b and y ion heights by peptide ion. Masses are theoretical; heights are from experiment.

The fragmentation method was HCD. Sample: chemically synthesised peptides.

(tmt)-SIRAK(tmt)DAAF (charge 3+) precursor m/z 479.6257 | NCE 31
166.086	999 <y1>;
237.123	375 <y2>;
293.697	250 <b3²⁺>;
317.202	125 <b1>;
560.837	250 <y8²⁺>;
565.358	250 <b6²⁺>;
600.877	125 <b7²⁺>;
636.395	250 <b8²⁺>;
851.482	125 <y6>

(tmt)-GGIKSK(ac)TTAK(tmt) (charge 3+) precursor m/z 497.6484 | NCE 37
293.200	20 <b4²⁺>;
376.276	839 <y1>;
447.313	569 <y2>;
472.292	30 <b7²⁺>;
548.361	609 <y3>;
585.392	350 <b4>;
649.408	999 <y4>;
672.424	150 <b5>;
819.514	40 <y5>;
842.530	30 <b6>;
906.546	60 <y6>

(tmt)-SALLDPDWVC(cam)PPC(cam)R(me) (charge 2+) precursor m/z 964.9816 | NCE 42
189.135	320 <y1>;
317.202	599 <b1>;
388.239	959 <b2>;
446.218	30 <y3>;
501.323	679 <b3>;
543.271	340 <y4>;
614.407	270 <b4>;
658.282	30 <y10²⁺>;
703.301	100 <y5>;
729.434	999 <b5>;
802.370	50 <y6>;
941.514	360 <b7>;
988.449	450 <y7>;
1127.593	30 <b8>;
1200.529	549 <y9>

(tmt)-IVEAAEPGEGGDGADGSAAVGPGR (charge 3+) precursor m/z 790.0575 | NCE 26
175.119	20 <y1>;
329.193	60 <y3>;
343.254	20 <b1>;
386.215	360 <y4>;
442.323	20 <b2>;
485.283	80 <y5>;
556.320	80 <y6>;
571.365	40 <b3>;
593.776	10 <y14²⁺>;
622.287	10 <y15²⁺>;
627.357	60 <y7>;
642.402	80 <b4>;
713.440	190 <b5>;
763.845	649 <y18²⁺>;
771.411	160 <y9>;
828.366	10 <y19²⁺>;
842.482	999 <b6>;
886.438	200 <y10>;
957.475	50 <y11>;
996.556	40 <b8>;
1014.496	100 <y12>;
1125.599	100 <b9>;
1129.523	40 <y13>;
1182.620	30 <b10>;
1186.545	30 <y14>;
1239.642	20 <b11>;
1243.566	100 <y15>;
1354.669	20 <b12>;
1372.609	10 <y16>;
1429.630	10 <y17>;
1526.683	30 <y18>

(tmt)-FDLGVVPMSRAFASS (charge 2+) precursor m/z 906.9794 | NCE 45
193.082	40 <y2>;
377.239	240 <b1>;
492.266	999 <b2>;
605.350	170 <b3>;
638.326	50 <y6>;
661.350	40 <y13²⁺>;
662.371	759 <b4>;
725.358	40 <y7>;
761.440	559 <b5>;
860.508	250 <b6>;
953.451	100 <y9>;
1052.519	40 <y10>;
1208.609	40 <y12>;
1321.693	80 <y13>;
1436.720	10 <y14>